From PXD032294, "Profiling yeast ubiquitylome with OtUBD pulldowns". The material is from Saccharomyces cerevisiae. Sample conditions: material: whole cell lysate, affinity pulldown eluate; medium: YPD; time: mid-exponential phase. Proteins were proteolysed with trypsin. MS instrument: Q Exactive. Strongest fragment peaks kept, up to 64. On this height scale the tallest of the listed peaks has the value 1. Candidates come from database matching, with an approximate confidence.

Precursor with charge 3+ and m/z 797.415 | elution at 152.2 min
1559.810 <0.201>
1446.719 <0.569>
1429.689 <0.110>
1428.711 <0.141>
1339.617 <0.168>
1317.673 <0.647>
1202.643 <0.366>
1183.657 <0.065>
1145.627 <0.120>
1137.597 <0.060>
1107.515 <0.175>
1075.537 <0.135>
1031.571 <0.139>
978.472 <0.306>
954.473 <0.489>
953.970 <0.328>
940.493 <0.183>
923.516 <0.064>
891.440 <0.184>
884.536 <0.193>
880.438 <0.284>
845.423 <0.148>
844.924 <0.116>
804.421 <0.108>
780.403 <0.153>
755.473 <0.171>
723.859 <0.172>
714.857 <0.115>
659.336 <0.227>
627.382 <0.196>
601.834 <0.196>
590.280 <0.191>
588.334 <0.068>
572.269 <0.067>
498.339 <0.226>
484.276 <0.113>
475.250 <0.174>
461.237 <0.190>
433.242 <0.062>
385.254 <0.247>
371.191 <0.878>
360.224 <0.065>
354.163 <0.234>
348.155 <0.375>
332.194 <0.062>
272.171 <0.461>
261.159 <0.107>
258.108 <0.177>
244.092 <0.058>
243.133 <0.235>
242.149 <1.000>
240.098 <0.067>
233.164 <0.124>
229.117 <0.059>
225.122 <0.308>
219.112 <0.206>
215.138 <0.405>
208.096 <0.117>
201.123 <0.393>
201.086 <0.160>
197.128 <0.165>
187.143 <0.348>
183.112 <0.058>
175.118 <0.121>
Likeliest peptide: LQEIFAEIEN[Deamidated]GNFEKEILPR (high)
Modifications: deamidation on N10
Elemental formula: C108H168N26O35
Calculated mass: 2389.2165 Da
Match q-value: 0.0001
Protein match: Uncharacterized protein YOL098C (YOL098C, Q12496)
Residues: 723-742
Measured neutral mass: 2389.223 Da
Order taken from the database: L1-Q2, F13-E14
Fragment assignments: 175.118: y(1); 272.171: y(2); 385.254: y(3); 498.339: y(4); 627.382: y(5); 755.473: y(6); 1031.571: y(8); 1145.627: y(9); 1202.643: y(10); 601.834: y(10)++; 1317.673: y(11); 659.336: y(11)++; 1446.719: y(12); 723.859: y(12)++; 1559.810: y(13); 780.403: y(13)++; 844.924: y(14)++; 880.438: y(15)++; 953.970: y(16)++; 242.149: b(2); 371.191: b(3); 484.276: b(4); 1428.711: y(12)-H2O; 1429.689: y(12)-NH3; 714.857: y(12)-H2O++; 225.122: b(2)-NH3; 354.163: b(3)-NH3; 201.086: int(AE); 215.138: int(EI-CO); 219.112: int(FA); 233.164: int(IF-CO); 240.098: int(QE-H2O); 243.133: int(EI); 258.108: int(QE); 261.159: int(IF); 332.194: int(IFA); 348.155: int(FAE); 461.237: int(EIFA); 845.423: y(14)++ 13C; 954.473: y(16)++ 13C